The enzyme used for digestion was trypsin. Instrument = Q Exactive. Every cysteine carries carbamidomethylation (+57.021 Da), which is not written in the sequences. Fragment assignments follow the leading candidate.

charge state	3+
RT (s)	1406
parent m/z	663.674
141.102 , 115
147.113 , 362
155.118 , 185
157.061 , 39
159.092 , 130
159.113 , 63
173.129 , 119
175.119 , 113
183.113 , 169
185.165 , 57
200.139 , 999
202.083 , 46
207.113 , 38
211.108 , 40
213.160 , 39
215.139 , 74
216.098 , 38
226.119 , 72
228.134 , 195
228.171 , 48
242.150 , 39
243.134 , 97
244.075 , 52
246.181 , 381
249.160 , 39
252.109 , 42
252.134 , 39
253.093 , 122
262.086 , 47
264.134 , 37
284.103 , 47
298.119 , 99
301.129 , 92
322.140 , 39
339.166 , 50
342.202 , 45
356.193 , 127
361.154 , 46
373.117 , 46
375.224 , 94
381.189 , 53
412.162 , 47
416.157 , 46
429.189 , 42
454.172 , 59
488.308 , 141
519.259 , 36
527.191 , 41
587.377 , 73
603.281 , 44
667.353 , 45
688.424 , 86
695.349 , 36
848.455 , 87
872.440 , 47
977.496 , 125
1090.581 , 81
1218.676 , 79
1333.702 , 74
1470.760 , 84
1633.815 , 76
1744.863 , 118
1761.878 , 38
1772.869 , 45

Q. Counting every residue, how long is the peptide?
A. 16 residues long.

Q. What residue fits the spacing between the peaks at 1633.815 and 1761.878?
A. They sit 128.063 apart, and that matches glutamine (Q) (residue mass 128.059).

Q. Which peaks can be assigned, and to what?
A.
ion	m/z
y(1)	147.113
y(2)	246.181
y(3)	375.224
y(4)	488.308
y(5)	587.377
y(6)	688.424
y(7)	848.455
y(8)	977.496
y(9)	1090.581
y(10)	1218.676
y(11)	1333.702
y(11)++	667.353
y(12)	1470.760
y(13)	1633.815
y(14)	1761.878
b(2)	228.134
b(3)	356.193
b(4)	519.259
y(2)-H2O	228.171
y(14)-NH3	1744.863
y(14)-H2O++	872.440
b(2)-NH3	211.108
b(3)-NH3	339.166
a(2)	200.139
int VL-CO	185.165
int VL	213.160
int LE-CO	215.139
int IQ	242.150
int LE	243.134
int CT-H2O	244.075
int HD	253.093
int CT	262.086
int YH	301.129
int VLE	342.202
int CTV	361.154
int HDK	381.189
int YHD	416.157
int QYH	429.189

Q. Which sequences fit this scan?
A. NIQYHDKLECTVLEVK [very high]

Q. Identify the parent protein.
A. Eukaryotic translation initiation factor 5B (PF3D7_0607000, C6KSR8), residues 609 to 624.

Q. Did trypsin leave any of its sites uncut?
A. 1: after K7.

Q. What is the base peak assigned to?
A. Peak m/z 200.139 -> a(2): the first 2 residues (NI), charge 1+, minus CO.